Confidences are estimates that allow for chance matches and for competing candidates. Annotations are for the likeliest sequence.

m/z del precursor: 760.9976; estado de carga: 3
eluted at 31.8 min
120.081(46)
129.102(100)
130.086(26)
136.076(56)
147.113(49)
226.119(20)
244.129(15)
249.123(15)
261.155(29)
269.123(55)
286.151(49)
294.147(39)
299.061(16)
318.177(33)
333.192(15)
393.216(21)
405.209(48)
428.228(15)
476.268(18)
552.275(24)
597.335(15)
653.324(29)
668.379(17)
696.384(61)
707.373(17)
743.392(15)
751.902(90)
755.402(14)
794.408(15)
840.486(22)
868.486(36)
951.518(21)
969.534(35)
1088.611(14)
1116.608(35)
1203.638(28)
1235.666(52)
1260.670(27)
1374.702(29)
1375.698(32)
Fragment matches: y1 = 147.11, y2 = 294.15, y3 = 393.22, y6 = 707.37, y7 = 794.41, y1-H2O = 129.10, y1-NH3 = 130.09, a2 = 249.12, immonium F = 120.08, immonium Y = 136.08
Rank 1: FEM(+15.99)NSLYEDGNGNSSNLVM(+15.99)K (good)
Modifications: oxidation on M3 and oxidation on M19
Molecular formula: C94H145N25O37S2
Precursor mass error: +1.5 ppm
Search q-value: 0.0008
Neutral mass: 2279.971 Da

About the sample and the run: Peptides were produced with trypsin as the protease. Instrument: Q Exactive; fragmentation: HCD.